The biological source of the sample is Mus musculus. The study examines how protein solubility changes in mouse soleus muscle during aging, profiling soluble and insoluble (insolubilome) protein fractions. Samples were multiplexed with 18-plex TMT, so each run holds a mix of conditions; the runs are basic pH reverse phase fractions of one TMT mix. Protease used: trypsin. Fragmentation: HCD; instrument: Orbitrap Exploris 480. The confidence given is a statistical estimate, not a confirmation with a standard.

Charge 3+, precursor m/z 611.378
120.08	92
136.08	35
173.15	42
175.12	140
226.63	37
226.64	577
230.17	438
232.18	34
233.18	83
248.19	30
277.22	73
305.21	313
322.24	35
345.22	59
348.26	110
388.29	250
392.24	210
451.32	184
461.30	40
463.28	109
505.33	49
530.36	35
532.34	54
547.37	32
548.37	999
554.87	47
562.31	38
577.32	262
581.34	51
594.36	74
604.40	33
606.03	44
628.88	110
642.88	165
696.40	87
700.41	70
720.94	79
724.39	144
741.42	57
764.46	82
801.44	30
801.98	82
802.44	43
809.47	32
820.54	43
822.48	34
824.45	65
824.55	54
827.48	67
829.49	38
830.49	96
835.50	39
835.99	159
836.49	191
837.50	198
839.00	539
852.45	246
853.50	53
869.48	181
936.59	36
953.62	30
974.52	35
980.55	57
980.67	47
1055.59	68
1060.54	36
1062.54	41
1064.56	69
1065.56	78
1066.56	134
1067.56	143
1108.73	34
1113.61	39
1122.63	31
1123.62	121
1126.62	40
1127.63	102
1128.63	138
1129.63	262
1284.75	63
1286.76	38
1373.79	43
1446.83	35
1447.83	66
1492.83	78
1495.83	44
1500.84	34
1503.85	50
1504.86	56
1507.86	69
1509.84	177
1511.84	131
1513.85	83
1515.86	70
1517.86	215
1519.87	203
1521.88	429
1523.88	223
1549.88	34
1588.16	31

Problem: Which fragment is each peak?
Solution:
451.32: y1 +K[TMTpro]
548.37: y2 +P
980.67: y3 +K[TMTpro]
1108.73: y4 +Q
554.87: y4++
720.94: y7++ +ANF
392.24: b1 +[TMTpro]-S
463.28: b2 +A
577.32: b3 +N
724.39: b4 +F
852.45: b5 +Q
1284.75: b6 +K[TMTpro]
642.88: b6++
530.36: y2-H2O
696.40: a4
824.45: a5
822.48: int(NFQK[TMTpro])
120.08: imm. F
305.21: cleaved tag

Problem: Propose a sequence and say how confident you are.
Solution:
- [TMTpro]-SANFQK[TMTpro]PK[TMTpro] 99%

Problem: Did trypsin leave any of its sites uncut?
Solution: Missed cleavages: none.

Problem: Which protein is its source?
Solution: Myosin-2 (Myh2, G3UW82), residues 563 to 570.

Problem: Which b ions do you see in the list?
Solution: b1, b2, b3, b4, b5 and b6.